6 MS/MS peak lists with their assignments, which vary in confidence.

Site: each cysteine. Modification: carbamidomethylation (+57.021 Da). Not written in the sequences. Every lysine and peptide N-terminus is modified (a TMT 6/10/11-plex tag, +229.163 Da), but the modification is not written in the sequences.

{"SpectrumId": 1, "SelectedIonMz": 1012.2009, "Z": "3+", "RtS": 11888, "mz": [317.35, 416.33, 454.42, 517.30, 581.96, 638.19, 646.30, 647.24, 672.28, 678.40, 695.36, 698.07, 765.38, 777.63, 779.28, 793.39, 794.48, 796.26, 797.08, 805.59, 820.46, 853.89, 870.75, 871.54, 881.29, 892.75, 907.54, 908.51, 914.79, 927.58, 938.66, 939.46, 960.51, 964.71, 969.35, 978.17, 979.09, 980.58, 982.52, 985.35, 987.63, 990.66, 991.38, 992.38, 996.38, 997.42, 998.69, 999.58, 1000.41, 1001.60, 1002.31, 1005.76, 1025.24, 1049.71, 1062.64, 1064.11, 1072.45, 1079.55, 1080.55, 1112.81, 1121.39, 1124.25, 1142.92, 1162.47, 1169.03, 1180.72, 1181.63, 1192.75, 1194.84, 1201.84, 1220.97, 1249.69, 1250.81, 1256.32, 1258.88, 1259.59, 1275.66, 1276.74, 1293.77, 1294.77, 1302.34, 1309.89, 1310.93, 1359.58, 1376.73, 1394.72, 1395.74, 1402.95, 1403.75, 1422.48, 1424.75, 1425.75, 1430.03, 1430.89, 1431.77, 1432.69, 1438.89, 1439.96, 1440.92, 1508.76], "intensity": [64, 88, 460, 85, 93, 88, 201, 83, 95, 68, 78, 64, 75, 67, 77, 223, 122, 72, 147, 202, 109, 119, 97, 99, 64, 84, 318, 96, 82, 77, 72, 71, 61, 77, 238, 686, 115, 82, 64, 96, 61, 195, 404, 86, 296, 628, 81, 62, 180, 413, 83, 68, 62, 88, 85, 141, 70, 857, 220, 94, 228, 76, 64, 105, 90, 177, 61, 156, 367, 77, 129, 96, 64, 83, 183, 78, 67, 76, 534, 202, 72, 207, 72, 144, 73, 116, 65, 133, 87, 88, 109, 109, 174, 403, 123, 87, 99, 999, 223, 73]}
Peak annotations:
y(3) +YKR	695.36
y(8)	1192.75
y(9) +T	1293.77
y(10) +M	1424.75
y(12)²⁺ +NT	820.46
y(14)²⁺ +IT	927.58
y(18)²⁺	1121.39
y(19)²⁺ +F	1194.84
y(21)²⁺ +TE	1309.89
y(22)²⁺ +V	1359.58
b(1) +S	317.35
b(2) +V	416.33
b(3) +T	517.30
b(4) +E	646.30
b(5) +F	793.39
b(9)	1180.72
b(11) +IT	1394.72
b(11)²⁺	698.07
b(12) +N	1508.76
b(13)²⁺ +T	805.59
y(3)-NH3	678.40
b(9)-H2O	1162.47
b(11)-H2O	1376.73
b(17)-H2O²⁺	997.42
a(5)	765.38
y(5)²⁺ or b(6)²⁺	454.42
y(5) or b(6)	907.54
y(15)²⁺ or b(16)²⁺	978.17
y(17)²⁺ or b(18)²⁺	1064.11
y(7) or b(8)	1079.55
b(4) 13C	647.24
b(9) 13C	1181.63
y(9) 13C	1294.77
b(11) 13C	1395.74
y(10) 13C	1425.75
Matches:
- SVTEFNGDTITNTMTLGDIVYKR isolated at M+1, probability 0.70
- SVTEFN(+0.98)GDTITNTMTLGDIVYKR, probability 0.25
Species: Rattus norvegicus
Precursor neutral mass: 3033.581 Da (M+1 peak)

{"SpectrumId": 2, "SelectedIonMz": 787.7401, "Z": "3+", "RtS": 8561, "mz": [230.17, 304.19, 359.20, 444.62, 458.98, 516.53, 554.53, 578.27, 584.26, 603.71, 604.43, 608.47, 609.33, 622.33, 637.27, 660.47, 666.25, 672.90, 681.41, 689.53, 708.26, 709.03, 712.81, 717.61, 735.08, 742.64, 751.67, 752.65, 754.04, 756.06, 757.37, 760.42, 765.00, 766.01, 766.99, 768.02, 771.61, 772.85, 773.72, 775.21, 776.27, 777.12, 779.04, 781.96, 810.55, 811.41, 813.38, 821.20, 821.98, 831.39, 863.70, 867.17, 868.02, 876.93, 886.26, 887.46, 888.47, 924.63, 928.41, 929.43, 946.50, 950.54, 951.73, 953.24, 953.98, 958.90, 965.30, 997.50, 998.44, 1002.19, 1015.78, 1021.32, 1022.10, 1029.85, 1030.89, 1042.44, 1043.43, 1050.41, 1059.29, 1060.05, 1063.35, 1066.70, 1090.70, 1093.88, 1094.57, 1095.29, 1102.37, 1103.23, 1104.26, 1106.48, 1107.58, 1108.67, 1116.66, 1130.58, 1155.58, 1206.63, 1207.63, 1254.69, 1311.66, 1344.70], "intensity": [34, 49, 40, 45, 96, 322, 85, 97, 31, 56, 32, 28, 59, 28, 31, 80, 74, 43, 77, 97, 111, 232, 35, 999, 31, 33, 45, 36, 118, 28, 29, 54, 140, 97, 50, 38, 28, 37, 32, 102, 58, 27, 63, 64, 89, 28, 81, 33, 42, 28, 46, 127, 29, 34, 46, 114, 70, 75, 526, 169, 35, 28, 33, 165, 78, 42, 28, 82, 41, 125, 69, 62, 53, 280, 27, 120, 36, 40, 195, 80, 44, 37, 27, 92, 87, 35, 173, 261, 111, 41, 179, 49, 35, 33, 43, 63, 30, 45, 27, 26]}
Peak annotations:
y(2) +ER	304.19
y(5) +PKE	887.46
y(7) +GY	1107.58
y(7)²⁺	554.53
y(8) +V	1206.63
y(9)²⁺ +I	660.47
y(10)²⁺ +N	717.61
y(11)²⁺ +N(+0.98)	775.21
y(13)²⁺ +GF	876.93
y(15)²⁺ +SY	1002.19
b(1) +E	359.20
b(3) +SY	609.33
b(4) +G	666.25
b(5) +F	813.38
b(6) +N(+0.98)	928.41
b(7) +N	1042.44
b(8) +I	1155.58
b(8)²⁺	578.27
b(9) +V	1254.69
b(10) +G	1311.66
b(14)²⁺	1029.85
b(15)²⁺ +E	1093.88
y(5) 13C	888.47
b(6) 13C	929.43
b(7) 13C	1043.43
y(7) 13C	1108.67
y(8) 13C	1207.63
Matches:
- ESYGFN(+0.98)NIVGYPKEER, probability 0.95
Theoretical neutral mass: 2360.2054 Da
Bonds covered: 12 of 15
Species: Rattus norvegicus
Precursor neutral mass: 2360.198 Da

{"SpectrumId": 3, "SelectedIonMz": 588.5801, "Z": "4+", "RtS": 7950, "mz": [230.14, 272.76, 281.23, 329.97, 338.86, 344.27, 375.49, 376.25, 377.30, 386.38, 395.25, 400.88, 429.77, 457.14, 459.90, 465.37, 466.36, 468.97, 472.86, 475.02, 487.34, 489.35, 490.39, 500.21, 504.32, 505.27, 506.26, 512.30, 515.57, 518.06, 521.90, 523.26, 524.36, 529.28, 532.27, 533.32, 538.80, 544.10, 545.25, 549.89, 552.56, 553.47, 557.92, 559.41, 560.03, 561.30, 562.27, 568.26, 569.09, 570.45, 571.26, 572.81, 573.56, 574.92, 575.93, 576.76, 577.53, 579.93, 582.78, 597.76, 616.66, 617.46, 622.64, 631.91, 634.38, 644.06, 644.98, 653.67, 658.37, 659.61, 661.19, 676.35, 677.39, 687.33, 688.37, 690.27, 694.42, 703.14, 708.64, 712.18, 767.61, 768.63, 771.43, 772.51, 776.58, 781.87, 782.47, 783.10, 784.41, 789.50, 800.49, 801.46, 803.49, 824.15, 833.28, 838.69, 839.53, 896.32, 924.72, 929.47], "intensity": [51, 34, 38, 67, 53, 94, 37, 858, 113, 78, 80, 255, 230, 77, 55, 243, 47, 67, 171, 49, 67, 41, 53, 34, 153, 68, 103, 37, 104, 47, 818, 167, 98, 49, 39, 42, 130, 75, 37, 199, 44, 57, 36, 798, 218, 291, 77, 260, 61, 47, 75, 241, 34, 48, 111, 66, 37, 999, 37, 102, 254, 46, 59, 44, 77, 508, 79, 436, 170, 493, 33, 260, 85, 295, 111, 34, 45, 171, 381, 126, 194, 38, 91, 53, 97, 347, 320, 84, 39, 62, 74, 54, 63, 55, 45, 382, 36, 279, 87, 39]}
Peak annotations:
y(1) +K	376.25
y(2) +Q	504.32
y(3) +G	561.30
y(4) +N(+0.98)	676.35
y(5) +L	789.50
y(5)²⁺	395.25
y(7)²⁺ +EM(+15.99)	533.32
y(8)²⁺ +K	712.18
y(9)²⁺ +E	776.58
b(3) +SIE	559.41
b(4) +Q	687.33
b(5) +L	800.49
b(6) +E	929.47
b(7)²⁺ +K	644.06
b(8)²⁺ +E	708.64
b(9)²⁺ +M(+15.99)	781.87
b(10)²⁺ +L	838.69
b(12)²⁺ +N(+0.98)G	924.72
y(4)-H2O	658.37
y(5)-H2O	771.43
y(1) 13C	377.30
y(2) 13C	505.27
y(3) 13C	562.27
y(4) 13C	677.39
b(4) 13C	688.37
y(5)-H2O 13C	772.51
Matches:
- SIEQLEKEM(+15.99)LN(+0.98)GQK, probability 0.98
Theoretical neutral mass: 2350.3022 Da
Bonds covered: 11 of 13
Species: Rattus norvegicus
Precursor neutral mass: 2350.291 Da

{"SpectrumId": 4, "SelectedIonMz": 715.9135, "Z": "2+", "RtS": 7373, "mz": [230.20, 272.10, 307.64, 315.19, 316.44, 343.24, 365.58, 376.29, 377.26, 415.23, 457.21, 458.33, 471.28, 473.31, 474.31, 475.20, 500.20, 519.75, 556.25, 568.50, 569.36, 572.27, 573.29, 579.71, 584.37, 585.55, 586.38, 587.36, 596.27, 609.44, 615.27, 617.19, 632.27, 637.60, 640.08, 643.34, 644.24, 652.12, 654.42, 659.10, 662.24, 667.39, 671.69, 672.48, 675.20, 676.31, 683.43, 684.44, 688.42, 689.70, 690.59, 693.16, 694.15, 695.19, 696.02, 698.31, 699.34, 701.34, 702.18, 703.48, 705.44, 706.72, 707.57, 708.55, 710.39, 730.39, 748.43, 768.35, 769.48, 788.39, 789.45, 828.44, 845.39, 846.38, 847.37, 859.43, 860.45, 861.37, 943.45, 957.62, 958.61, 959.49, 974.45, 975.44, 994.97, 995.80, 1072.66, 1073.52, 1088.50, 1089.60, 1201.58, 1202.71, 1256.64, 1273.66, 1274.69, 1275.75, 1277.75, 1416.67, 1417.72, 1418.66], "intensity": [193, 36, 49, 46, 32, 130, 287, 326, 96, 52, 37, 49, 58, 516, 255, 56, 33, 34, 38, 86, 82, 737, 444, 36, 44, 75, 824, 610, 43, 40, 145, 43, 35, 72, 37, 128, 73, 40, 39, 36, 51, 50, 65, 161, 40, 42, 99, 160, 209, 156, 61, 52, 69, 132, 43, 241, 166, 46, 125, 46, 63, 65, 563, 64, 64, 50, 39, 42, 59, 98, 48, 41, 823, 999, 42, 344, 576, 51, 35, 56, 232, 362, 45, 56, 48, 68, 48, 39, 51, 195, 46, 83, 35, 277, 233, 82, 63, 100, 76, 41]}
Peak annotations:
y(1) +K	376.29
y(2) +P	473.31
y(3) +L	586.38
y(4) +D	701.34
y(5) +S	788.39
y(6) +A	859.43
y(7) +D	974.45
y(8) +N	1088.50
b(1) +L	343.24
b(2) +N	457.21
b(3) +D	572.27
b(4) +A	643.34
b(5) +S	730.39
b(6) +D	845.39
b(7) +L	958.61
y(4)-H2O	683.43
y(4)-NH3	684.44
b(6)-NH3	828.44
a(1)	315.19
y(1) 13C	377.26
y(5) 13C	789.45
Matches:
- LNDASDLPK, probability 0.99
Theoretical neutral mass: 1429.8182 Da
Bonds covered: 8 of 8
Species: Rattus norvegicus
Precursor neutral mass: 1429.812 Da

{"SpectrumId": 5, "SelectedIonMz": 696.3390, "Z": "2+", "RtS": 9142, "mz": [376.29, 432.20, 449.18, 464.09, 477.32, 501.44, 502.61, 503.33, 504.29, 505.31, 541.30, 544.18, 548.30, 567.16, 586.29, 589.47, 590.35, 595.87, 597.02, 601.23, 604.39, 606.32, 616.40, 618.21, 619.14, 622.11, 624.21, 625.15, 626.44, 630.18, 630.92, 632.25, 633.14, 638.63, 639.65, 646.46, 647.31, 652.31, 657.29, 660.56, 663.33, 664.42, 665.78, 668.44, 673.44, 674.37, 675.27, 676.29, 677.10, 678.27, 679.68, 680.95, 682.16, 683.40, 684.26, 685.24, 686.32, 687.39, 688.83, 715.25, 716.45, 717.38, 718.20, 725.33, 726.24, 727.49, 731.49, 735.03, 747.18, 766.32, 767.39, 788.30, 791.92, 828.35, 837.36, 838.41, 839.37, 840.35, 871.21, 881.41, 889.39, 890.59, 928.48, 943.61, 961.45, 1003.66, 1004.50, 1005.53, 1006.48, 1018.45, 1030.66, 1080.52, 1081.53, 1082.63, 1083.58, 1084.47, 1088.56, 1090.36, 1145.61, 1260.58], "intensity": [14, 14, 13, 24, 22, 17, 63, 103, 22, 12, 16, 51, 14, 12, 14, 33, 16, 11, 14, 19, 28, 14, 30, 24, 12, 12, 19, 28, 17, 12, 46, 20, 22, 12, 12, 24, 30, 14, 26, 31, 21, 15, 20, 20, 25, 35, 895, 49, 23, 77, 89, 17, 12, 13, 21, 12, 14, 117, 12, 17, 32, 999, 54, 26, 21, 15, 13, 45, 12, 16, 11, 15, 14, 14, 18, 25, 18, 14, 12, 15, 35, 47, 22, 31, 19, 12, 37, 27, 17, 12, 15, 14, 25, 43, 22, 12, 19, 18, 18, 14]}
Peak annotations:
y(6)	675.27
y(8) +TI	889.39
b(3) +N(+0.98)SA	503.33
b(4) +T	604.39
b(5) +I	717.38
b(7) +PE	943.61
y(6)-H2O	657.29
precursor-H2O²⁺	687.39
b(3) 13C	504.29
y(6) 13C	676.29
b(5) 13C	718.20
Matches:
- N(+0.98)SATIPESDDL, probability 0.98
Theoretical neutral mass: 1390.6667 Da
Bonds covered: 4 of 10
Precursor neutral mass: 1390.663 Da

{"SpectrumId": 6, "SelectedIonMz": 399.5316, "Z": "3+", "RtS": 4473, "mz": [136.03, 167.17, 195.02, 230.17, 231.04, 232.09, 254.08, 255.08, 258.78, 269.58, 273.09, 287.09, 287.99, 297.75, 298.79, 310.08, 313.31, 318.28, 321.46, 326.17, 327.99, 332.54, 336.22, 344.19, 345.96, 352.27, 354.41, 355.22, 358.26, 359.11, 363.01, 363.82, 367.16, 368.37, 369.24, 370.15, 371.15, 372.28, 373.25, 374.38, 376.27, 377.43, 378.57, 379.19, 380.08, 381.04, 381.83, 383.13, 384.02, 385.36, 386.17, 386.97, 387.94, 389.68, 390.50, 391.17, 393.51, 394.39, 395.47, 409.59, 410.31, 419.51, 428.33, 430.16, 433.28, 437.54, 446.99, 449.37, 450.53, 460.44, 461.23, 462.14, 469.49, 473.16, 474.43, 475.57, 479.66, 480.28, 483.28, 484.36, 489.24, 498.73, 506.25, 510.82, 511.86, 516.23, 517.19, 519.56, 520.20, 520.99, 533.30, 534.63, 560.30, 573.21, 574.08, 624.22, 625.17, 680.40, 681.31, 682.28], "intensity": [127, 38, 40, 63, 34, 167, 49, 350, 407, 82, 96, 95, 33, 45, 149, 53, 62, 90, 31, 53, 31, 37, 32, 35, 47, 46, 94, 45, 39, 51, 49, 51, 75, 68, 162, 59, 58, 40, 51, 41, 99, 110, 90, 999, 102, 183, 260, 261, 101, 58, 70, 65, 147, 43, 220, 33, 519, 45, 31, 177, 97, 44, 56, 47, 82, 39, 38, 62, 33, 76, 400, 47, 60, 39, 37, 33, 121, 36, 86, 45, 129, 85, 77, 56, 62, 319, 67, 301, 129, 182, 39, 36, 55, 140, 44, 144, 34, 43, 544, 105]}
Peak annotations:
y(2) +GR	232.09
y(3) +F	379.19
y(4) +H	516.23
y(4)²⁺	258.78
y(5) +G	573.21
y(5)²⁺	287.09
b(2) +AC	461.23
b(3) +Y	624.22
b(4) +G	681.31
b(5)²⁺ +H	409.59
b(6)²⁺ +F	483.28
a(1)	273.09
a(2)	433.28
precursor-H2O³⁺	393.51
imm Y	136.03
y(3) 13C	380.08
b(2) 13C	462.14
y(4) 13C	517.19
y(5) 13C	574.08
b(3) 13C	625.17
b(4) 13C	682.28
Matches:
- ACYGHFGR, probability 0.98
Theoretical neutral mass: 1195.5760 Da
Bonds covered: 5 of 7
Species: Rattus norvegicus
Precursor neutral mass: 1195.573 Da

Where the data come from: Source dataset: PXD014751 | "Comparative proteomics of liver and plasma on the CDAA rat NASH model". Species: Rattus norvegicus. Recorded for this sample: strain: Han Wistar (RjHan:WI); time: 12 weeks on diet; diet: CDAA and CSAA animals mixed in one TMT plex. The proteins had been digested by trypsin. Fragmentation by CID; spectra measured on Orbitrap Fusion Lumos. Fragments were measured at unit resolution, so match them within 0.5 m/z.